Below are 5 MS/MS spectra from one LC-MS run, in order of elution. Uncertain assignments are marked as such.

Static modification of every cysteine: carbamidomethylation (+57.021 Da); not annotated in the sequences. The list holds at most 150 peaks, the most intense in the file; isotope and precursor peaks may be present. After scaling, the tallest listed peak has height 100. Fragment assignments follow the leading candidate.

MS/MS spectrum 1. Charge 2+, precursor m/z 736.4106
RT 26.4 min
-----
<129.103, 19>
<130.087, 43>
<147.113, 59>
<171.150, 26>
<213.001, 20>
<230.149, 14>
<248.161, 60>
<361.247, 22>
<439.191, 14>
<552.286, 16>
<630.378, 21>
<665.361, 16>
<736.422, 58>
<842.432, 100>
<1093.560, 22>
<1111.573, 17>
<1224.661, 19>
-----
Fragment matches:
| m/z | ion |
|---|---|
| 147.11 | y1 |
| 248.16 | y2 |
| 361.25 | y3 |
| 630.38 | y6 |
| 552.29 | y10 2+ |
| 842.43 | b8 |
| 1111.57 | b11 |
| 1224.66 | b12 |
| 129.10 | y1-H2O |
| 130.09 | y1-NH3 |
| 230.15 | y2-H2O |
| 1093.56 | b11-H2O |
| 171.15 | a2 |
Peptide candidates:
- VVGISRDDPATLTK - 65%
- VIGVSRDDPATLTK - 20%

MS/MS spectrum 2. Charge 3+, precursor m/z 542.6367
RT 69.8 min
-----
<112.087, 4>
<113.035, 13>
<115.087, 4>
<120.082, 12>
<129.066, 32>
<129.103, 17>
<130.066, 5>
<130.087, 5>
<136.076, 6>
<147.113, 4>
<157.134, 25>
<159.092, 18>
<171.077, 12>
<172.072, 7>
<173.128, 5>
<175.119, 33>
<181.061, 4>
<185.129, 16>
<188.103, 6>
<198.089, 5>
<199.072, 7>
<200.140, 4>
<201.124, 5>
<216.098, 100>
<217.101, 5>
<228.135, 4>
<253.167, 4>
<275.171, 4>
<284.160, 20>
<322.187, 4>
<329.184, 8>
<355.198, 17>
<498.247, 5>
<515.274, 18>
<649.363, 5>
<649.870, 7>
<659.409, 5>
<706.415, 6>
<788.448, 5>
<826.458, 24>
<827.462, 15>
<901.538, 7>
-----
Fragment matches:
| m/z | ion |
|---|---|
| 175.12 | y1 |
| 515.27 | y4 |
| 826.46 | y7 |
| 649.36 | y11 2+ |
| 216.10 | b2 |
| 329.18 | b3 |
| 498.25 | y4-NH3 |
| 198.09 | b2-H2O |
| 199.07 | b2-NH3 |
| 188.10 | a2 |
| 200.14 | internal NL-CO |
| 228.14 | internal NL |
| 112.09 | imm R-NH3 |
| 159.09 | imm W |
| 217.10 | b2 isotope |
| 649.87 | y11 2+ isotope |
| 827.46 | y7 isotope |
Peptide candidates:
- TNLAMLRPTIPGWR - 90%
Looks chimeric with: ALLETLGLGAK, 2+, precursor 543.33. Ions: y1 147.11, b2 185.13, y3 275.17, y7 659.41, y8 788.45, y9 901.54

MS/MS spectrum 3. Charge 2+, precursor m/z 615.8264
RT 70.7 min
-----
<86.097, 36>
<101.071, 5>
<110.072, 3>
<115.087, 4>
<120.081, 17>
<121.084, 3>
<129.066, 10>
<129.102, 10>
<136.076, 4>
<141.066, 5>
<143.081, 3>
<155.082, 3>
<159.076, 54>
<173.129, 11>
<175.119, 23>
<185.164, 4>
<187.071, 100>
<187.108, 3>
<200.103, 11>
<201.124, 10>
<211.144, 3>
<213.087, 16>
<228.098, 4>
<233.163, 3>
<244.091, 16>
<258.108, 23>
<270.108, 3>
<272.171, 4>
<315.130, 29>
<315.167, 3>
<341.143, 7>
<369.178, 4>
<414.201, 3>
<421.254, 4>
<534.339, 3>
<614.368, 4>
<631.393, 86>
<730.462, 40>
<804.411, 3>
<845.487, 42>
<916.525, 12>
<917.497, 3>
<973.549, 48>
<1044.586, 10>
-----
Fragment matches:
| m/z | ion |
|---|---|
| 175.12 | y1 |
| 421.25 | y3 |
| 534.34 | y4 |
| 631.39 | y5 |
| 730.46 | y6 |
| 845.49 | y7 |
| 916.53 | y8 |
| 973.55 | y9 |
| 1044.59 | y10 |
| 187.07 | b2 |
| 258.11 | b3 |
| 315.13 | b4 |
| 159.08 | a2 |
| 101.07 | internal AG-CO |
| 115.09 | internal AA-CO |
| 129.07 | internal AG |
| 143.08 | internal AA |
| 200.10 | internal AAG |
| 211.14 | internal PL |
| 244.09 | internal GAD |
| 86.10 | imm L/I |
| 120.08 | imm F |
| 121.08 | imm F isotope |
Peptide candidates:
- DAAGADVPLFVR - 99%

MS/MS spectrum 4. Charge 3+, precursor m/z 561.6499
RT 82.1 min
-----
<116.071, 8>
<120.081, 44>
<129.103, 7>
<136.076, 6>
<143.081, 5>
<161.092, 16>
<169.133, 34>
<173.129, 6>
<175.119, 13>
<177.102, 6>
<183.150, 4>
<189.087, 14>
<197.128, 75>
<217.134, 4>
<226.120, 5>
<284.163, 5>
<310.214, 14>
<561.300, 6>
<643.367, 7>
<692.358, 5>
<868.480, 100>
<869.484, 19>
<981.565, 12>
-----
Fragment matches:
| m/z | ion |
|---|---|
| 175.12 | y1 |
| 643.37 | y5 |
| 868.48 | y7 |
| 981.57 | y8 |
| 189.09 | b2 |
| 284.16 | b3-H2O |
| 161.09 | a2 |
| 169.13 | internal PV-CO |
| 197.13 | internal PV |
| 226.12 | internal PQ |
| 310.21 | internal PVI |
| 120.08 | imm F |
| 869.48 | y7 isotope |
Peptide candidates:
- TSIGFPVIPQFAHIR - 90%

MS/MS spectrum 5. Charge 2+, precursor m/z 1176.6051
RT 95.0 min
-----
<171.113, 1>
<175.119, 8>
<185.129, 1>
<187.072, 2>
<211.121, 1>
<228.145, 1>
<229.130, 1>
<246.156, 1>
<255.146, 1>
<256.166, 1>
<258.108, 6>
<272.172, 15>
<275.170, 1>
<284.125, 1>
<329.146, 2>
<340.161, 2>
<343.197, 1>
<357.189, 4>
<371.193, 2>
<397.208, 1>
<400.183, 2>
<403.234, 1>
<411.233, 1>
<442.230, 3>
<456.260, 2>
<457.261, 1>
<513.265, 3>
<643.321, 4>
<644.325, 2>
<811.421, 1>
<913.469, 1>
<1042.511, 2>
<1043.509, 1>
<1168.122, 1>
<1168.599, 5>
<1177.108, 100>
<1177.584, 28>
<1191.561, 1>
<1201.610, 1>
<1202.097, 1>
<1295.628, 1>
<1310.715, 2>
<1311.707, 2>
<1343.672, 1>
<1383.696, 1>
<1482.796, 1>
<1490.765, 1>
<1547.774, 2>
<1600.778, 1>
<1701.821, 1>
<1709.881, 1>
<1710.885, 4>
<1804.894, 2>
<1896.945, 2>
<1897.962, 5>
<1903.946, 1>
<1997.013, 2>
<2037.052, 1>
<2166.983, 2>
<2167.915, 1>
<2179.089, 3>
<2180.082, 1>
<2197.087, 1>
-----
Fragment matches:
| m/z | ion |
|---|---|
| 175.12 | y1 |
| 246.16 | y2 |
| 643.32 | y5 |
| 1310.72 | y11 |
| 1896.95 | y16 |
| 228.15 | b2 |
| 357.19 | b3 |
| 456.26 | b4 |
| 913.47 | b8 |
| 1042.51 | b9 |
| 1709.88 | b15 |
| 229.13 | y2-NH3 |
| 2179.09 | y19-NH3 |
| 211.12 | b2-NH3 |
| 340.16 | b3-NH3 |
| 397.21 | internal AEVP |
| 457.26 | b4 isotope |
| 644.33 | y5 isotope |
| 1043.51 | b9 isotope |
| 1311.71 | y11 isotope |
| 2180.08 | y19-NH3 isotope |
Peptide candidates:
- RAEVPVTCEVQLVVEYYAAR - 90%
Looks chimeric with: DAAIAALNAEGMPSWQVGTVGFGPRPAGEFEQGAK, 3+, precursor 1177.24. Ions: b2 187.07, b3 258.11, y3 275.17, b4 371.19, y4 403.23, b5 442.23, b6 513.27, y13 1343.67, y18 1804.89

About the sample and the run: Biological source: Microbacterium sp. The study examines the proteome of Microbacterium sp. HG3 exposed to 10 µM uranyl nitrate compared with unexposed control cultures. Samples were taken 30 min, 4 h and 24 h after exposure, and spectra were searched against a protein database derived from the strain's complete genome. Sample conditions: strain: HG3. Cleavage enzyme: trypsin. Run on Q Exactive HF.